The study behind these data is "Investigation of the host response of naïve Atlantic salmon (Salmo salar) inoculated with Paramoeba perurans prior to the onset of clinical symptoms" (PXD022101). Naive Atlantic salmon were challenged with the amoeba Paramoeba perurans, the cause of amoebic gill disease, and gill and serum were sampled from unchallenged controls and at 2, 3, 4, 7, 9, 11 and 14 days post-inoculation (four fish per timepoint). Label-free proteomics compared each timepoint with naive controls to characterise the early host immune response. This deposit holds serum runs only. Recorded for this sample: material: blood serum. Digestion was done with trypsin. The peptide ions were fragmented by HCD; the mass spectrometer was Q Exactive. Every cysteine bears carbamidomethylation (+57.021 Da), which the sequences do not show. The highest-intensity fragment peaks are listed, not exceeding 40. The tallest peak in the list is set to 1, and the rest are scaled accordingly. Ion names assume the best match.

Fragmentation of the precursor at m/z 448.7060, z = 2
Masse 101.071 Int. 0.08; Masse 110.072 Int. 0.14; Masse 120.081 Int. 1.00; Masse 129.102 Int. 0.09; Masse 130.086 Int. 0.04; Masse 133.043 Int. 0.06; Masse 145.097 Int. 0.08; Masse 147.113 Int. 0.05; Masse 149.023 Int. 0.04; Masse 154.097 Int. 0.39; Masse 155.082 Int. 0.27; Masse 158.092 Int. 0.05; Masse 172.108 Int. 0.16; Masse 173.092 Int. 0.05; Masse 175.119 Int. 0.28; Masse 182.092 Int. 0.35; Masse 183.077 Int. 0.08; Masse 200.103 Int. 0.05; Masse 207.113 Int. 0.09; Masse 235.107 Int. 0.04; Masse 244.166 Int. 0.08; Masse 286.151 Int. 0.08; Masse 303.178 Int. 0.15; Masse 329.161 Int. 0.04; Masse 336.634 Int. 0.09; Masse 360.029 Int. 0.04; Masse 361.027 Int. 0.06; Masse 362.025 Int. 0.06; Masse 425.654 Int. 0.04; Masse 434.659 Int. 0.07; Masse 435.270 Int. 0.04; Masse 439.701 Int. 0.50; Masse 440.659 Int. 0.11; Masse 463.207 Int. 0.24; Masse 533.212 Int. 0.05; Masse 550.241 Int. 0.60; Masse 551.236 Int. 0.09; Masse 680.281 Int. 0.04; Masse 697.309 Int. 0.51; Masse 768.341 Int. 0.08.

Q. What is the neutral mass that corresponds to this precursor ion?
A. 895.397 Da [(m/z − 1.00728) × 2].

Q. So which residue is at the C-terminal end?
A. Arginine, symbol R.

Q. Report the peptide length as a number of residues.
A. Its length is 7 residues.

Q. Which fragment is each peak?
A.
- 175.119: y1+ +R
- 303.178: y2+ +Q
- 463.207: y3+ +C
- 550.241: y4+ +S
- 697.309: y5+ +F
- 768.341: y6+ +A
- 200.103: b2+ +QA
- 158.092: y1-NH3+
- 286.151: y2-NH3+
- 533.212: y4-NH3+
- 680.281: y5-NH3+
- 182.092: b2-H2O+
- 183.077: b2-NH3+
- 329.161: b3-H2O+
- 101.071: a1+
- 172.108: a2+
- 439.701: precursor-H2O++
- 207.113: internal FS-CO
- 235.107: internal FS
- 120.081: imm F
- 133.043: imm C(cam)

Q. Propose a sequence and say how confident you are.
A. QAFSCQR [very strong]